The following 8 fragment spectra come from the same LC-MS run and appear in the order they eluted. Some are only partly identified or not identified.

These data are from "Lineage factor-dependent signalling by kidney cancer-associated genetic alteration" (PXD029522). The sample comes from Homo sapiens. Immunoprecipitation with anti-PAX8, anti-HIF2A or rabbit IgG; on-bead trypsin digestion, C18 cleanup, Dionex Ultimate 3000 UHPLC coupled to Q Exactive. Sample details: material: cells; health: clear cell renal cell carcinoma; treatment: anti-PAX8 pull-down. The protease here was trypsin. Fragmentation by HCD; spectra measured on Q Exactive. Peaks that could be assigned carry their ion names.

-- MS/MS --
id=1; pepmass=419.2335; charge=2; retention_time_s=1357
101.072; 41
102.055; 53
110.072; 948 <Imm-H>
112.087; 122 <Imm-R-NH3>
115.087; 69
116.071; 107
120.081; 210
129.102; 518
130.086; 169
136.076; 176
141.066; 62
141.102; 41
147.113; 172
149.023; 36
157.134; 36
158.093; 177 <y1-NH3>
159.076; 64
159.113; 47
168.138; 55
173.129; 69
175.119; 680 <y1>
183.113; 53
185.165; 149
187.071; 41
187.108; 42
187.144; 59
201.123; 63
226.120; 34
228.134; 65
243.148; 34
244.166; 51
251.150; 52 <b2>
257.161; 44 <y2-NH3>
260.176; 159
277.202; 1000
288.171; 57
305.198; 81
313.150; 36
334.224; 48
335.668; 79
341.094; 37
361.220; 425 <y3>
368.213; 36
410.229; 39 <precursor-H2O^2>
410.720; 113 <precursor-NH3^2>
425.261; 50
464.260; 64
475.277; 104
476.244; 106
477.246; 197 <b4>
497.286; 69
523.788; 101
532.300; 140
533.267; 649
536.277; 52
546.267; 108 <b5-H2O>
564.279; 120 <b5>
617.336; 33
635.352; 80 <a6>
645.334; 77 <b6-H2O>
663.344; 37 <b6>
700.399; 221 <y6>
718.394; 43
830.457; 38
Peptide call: HLPQ(deam)SVR
Posterior probability: 0.95
Other candidates: nothing close
Modifications: deamidation on Q4
Formula: C36H60N12O11
Error: +2.4 ppm
Protein: Pre-mRNA-processing factor 6 (PRPF6, O94906)
Order not fixed by the main ion series: P3-Q4

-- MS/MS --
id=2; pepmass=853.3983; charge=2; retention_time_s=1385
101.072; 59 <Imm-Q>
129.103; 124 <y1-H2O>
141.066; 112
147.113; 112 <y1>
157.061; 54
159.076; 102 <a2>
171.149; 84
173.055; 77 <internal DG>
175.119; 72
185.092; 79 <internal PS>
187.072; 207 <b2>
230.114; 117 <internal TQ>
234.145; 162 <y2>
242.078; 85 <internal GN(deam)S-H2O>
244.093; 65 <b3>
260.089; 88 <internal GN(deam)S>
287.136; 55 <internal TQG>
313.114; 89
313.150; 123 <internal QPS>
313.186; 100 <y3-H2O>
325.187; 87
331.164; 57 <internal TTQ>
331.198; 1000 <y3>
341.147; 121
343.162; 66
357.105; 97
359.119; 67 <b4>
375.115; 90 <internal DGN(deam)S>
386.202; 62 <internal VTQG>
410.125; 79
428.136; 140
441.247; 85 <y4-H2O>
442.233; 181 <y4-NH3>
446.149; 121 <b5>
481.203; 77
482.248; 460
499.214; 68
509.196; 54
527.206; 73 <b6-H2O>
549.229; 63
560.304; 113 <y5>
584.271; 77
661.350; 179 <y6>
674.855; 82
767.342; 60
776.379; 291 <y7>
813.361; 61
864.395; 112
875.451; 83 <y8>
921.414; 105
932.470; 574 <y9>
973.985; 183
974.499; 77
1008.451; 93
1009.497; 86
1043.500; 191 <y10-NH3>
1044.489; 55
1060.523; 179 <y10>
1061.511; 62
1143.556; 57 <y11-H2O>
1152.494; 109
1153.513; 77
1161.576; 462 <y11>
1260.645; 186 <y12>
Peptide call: ADGN(deam)SVTQGVDTTQPSK
Posterior probability: 0.99
Other candidates: nothing close
Modifications: deamidation on N4
Formula: C68H112N20O31
Error: +1.1 ppm
Order not fixed by the main ion series: A1-D2, T13-Q14

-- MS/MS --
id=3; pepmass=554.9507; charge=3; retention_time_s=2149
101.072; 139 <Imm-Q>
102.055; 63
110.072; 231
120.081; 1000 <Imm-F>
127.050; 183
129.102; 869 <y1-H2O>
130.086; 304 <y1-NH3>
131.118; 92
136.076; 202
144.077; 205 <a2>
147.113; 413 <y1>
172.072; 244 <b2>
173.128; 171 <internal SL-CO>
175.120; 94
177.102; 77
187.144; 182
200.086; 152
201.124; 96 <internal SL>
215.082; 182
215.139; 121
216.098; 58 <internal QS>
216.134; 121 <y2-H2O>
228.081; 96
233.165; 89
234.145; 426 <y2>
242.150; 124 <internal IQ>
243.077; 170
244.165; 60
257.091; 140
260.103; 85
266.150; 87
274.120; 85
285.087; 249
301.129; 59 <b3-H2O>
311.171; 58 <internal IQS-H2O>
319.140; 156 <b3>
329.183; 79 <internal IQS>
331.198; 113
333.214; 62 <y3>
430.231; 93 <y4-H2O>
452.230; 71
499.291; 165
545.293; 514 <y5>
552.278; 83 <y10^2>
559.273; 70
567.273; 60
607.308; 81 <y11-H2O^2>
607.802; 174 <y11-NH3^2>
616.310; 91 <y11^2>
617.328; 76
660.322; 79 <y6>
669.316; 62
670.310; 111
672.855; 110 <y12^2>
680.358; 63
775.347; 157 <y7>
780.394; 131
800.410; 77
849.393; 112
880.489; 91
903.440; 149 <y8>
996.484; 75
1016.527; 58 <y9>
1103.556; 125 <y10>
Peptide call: NGFIQSLKDDPS(fo)VSK
Posterior probability: 0.90
Other candidates: nothing close
Modifications: formylation on S12
Formula: C72H115N19O26
Error: +2.5 ppm
Protein: Immunoglobulin G-binding protein A (spa, P38507)
Order not fixed by the main ion series: N1-G2, P11-S12

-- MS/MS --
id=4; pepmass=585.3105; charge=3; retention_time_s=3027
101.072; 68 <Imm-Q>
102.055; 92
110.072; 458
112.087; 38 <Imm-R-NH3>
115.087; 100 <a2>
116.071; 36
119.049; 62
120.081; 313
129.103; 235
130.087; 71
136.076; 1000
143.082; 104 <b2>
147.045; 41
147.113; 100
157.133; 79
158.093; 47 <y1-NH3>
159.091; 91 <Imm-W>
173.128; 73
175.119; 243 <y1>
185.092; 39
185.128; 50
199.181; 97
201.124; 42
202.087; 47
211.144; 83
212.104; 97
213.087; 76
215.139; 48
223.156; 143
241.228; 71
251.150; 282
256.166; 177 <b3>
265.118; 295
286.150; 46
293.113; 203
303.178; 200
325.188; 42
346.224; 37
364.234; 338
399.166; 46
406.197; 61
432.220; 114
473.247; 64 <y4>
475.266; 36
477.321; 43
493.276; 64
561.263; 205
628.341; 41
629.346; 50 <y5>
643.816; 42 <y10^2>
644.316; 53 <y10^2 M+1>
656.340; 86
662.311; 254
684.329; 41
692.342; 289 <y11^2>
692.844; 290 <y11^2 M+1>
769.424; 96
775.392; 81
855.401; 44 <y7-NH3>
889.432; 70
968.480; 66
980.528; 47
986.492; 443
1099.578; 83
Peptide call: AALIPDWLQDRPSNR with an M+2 precursor
Posterior probability: 0.98
Other candidates: nothing close
Modifications: none
Formula: C77H122N24O23
Protein: Transient receptor potential cation channel subfamily M member 7 (TRPM7, Q96QT4)
Order not fixed by the main ion series: D6-D10, P12-N14

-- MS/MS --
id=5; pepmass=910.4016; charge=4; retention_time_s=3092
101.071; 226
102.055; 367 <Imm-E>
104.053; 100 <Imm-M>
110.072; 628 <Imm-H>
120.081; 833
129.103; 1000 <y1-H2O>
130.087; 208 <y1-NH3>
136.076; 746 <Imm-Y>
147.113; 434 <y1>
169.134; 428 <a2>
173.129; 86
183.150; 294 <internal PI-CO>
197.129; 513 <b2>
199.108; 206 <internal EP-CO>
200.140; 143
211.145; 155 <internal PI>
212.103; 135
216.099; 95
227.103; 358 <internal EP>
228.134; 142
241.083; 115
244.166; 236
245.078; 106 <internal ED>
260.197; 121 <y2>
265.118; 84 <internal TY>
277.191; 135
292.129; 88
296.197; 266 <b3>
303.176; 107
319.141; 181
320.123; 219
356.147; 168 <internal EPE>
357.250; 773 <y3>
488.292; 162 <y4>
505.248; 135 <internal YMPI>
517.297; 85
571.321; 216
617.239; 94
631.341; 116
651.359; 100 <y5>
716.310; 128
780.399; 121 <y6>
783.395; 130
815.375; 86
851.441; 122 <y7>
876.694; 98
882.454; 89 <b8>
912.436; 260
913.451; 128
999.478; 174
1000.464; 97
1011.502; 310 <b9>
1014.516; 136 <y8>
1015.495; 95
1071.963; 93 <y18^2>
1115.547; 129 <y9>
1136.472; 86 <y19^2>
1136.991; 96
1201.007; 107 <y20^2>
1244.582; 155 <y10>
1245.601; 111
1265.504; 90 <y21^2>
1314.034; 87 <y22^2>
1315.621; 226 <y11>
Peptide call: VPVVKEDDEPEEEDEEEMGHAETYAEYMPIK with an M+1 precursor
Posterior probability: 0.99
Other candidates: nothing close
Modifications: none
Formula: C156H233N35O61S2
Protein: Protein strawberry notch homolog 1 (SBNO1, A3KN83)
Order not fixed by the main ion series: V1-P2, V4-D8, D14-H20

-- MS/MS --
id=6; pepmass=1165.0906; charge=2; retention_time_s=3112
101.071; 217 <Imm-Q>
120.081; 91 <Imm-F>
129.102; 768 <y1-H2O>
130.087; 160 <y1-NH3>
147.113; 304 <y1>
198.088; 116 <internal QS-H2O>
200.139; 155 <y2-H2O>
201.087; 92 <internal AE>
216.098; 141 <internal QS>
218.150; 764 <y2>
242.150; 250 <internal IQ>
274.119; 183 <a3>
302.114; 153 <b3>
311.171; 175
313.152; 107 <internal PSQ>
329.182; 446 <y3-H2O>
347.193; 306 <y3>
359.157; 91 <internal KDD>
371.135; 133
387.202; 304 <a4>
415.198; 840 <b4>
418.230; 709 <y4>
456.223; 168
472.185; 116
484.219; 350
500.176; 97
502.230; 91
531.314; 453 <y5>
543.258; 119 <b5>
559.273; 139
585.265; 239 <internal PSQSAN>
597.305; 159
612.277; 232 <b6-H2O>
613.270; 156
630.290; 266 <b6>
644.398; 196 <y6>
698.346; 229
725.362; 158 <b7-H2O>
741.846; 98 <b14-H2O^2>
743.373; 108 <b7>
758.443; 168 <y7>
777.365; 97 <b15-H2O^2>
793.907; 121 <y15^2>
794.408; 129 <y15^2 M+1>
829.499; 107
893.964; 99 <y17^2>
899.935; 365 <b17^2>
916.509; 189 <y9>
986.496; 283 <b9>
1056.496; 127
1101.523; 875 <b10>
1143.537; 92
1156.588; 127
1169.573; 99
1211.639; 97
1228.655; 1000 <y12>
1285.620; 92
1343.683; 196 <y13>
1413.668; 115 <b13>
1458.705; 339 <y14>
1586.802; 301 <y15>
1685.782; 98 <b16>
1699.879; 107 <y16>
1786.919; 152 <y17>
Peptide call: N(-nh3)GFIQSLKDDPSQSANLLAEAK
Posterior probability: 0.70
Other candidates: another sequence or form (prob. 0.30)

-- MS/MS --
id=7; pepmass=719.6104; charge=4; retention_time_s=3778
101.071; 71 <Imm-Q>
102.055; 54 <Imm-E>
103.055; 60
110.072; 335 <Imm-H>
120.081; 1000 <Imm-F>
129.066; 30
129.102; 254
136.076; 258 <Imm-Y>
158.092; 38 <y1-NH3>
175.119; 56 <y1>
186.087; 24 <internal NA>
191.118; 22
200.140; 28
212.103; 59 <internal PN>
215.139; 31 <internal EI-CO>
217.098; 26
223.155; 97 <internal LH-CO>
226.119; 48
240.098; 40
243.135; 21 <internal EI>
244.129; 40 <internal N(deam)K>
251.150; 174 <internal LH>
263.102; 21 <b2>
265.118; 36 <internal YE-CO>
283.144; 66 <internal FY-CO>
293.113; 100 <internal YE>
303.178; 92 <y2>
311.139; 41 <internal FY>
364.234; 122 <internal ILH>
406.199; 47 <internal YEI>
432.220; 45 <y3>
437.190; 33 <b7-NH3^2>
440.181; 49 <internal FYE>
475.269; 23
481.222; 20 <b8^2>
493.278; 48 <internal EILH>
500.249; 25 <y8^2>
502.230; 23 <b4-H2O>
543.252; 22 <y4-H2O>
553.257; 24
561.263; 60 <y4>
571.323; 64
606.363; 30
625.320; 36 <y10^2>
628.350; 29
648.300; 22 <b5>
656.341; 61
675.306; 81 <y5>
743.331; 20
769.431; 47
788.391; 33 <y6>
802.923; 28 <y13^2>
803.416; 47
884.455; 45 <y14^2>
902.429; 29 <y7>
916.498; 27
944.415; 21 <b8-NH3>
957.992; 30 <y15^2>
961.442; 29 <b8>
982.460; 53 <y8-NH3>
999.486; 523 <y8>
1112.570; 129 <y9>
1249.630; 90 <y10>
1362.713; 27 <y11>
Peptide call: FN(deam)KEQQNAFYEILHLPNLNEEQR
Posterior probability: 0.95
Other candidates: nothing close
Modifications: deamidation on N2
Formula: C128H191N35O41
Error: +6.5 ppm
Protein: Immunoglobulin G-binding protein A (spa, P38507)
Order not fixed by the main ion series: F1-N2, K3-Q5, Q6-A8, E11-I12

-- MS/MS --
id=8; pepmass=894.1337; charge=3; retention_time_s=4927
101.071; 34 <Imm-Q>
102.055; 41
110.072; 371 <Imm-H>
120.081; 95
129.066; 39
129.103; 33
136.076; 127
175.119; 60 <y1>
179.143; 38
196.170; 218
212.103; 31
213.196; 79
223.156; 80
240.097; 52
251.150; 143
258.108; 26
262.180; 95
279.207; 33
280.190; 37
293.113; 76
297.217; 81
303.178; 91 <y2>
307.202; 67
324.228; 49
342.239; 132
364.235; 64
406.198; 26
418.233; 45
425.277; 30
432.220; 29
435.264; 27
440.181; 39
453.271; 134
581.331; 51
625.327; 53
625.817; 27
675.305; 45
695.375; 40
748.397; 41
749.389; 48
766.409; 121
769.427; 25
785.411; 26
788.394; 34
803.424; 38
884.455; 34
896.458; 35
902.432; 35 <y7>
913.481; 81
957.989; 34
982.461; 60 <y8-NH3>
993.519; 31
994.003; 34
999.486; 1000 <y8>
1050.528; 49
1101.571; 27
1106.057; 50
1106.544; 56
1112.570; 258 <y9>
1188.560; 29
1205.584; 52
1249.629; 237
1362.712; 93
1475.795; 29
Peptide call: TLQGHSVIRSATNTTLPHMLMSQR with an M+1 precursor
Posterior probability: 0.55
Other candidates: another sequence or form (prob. 0.45)